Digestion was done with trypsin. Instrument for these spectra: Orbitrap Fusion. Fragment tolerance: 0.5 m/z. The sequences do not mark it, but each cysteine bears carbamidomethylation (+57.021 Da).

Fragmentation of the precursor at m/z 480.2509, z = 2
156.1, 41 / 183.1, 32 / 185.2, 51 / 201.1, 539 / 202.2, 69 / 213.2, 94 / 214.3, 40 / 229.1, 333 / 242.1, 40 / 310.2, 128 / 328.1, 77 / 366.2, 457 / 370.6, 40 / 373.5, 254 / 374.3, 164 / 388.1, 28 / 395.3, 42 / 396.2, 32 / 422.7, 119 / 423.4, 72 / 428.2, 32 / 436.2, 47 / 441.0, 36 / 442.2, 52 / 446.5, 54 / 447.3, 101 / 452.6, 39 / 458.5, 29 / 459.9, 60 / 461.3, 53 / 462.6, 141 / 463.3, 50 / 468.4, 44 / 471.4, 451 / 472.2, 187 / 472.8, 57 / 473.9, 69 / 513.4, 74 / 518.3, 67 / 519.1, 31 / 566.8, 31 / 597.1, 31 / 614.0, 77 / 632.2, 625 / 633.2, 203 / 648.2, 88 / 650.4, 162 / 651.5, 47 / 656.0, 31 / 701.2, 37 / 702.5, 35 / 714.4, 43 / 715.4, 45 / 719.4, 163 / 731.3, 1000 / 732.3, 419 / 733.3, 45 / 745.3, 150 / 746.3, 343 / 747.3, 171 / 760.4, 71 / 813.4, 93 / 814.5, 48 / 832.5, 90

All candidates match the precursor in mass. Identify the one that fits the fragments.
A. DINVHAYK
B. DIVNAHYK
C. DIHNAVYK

B, namely DIVNAHYK. The number of matched b and y ions is 9 for A, 13 for B and 7 for C.

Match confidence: 99%
Peak annotations:
201.1	a2
229.1	b2
310.2	y2 or b3-H2O
328.1	b3
366.2	y6^2+
422.7	y7^2+
442.2	b4
447.3	y3
471.4	p-H2O^2+
513.4	b5
518.3	y4
519.1	y4 13C
632.2	y5
633.2	y5 13C
650.4	b6
651.5	b6 13C
714.4	y6-NH3
731.3	y6
732.3	y6 13C
813.4	b7
814.5	b7 13C